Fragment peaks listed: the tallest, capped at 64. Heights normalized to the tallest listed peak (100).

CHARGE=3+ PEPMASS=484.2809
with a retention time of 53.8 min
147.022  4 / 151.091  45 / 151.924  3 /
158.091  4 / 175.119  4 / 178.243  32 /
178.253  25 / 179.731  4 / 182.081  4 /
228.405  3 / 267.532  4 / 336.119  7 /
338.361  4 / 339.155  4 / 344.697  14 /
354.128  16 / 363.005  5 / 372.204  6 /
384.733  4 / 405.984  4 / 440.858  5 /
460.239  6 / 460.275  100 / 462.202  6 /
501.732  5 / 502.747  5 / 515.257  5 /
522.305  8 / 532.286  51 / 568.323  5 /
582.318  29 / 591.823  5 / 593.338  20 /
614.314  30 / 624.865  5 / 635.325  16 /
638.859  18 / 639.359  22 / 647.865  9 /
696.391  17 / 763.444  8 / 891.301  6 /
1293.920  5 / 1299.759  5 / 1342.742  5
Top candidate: RIFDRAVAAYLR
Estimated probability: 99%
PTMs: none | Theoretical neutral mass: 1449.8205 Da | Precursor mass error: +0.3 ppm | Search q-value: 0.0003 | Source protein: UDP-N-acetylglucosamine--peptide N-acetylglucosaminyltransferase 110 kDa subunit (OGT, O15294) | Order not fixed by the main ion series: I2-D4, A6-V7, A9-Y10
Peaks accounted for:
147.022  4 [none] / 151.091  45 [none] / 151.924  3 [none] /
158.091  4 [y1-17] / 175.119  4 [y1] / 178.243  32 [none] /
178.253  25 [none] / 179.731  4 [none] / 182.081  4 [none] /
228.405  3 [none] / 267.532  4 [none] / 336.119  7 [none] /
338.361  4 [none] / 339.155  4 [none] / 344.697  14 [b5^2] /
354.128  16 [none] / 363.005  5 [none] / 372.204  6 [none] /
384.733  4 [none] / 405.984  4 [none] / 440.858  5 [none] /
460.239  6 [none] / 460.275  100 [y8^2] / 462.202  6 [none] /
501.732  5 [none] / 502.747  5 [none] / 515.257  5 [b4-17] /
522.305  8 [y4] / 532.286  51 [b4] / 568.323  5 [none] /
582.318  29 [b10^2] / 591.823  5 [none] / 593.338  20 [y5] /
614.314  30 [none] / 624.865  5 [none] / 635.325  16 [none] /
638.859  18 [b11^2] / 639.359  22 [b11^2 iso1] / 647.865  9 [y11^2] /
696.391  17 [none] / 763.444  8 [y7] / 891.301  6 [none] /
1293.920  5 [none] / 1299.759  5 [none] / 1342.742  5 [none]

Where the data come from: This sample is of Homo sapiens origin. Recorded for this sample: material: CD34-enriched hematopoietic progenitor cells from mobilized blood; clinical group: benign (no hematological malignancy); extract: HLA class I peptides (W6/32 immunoaffinity); method: nano-LC-MS/MS, Orbitrap Fusion Lumos, CID, positive. Enzyme: none (no digestion step). Spectra were acquired by CID fragmentation.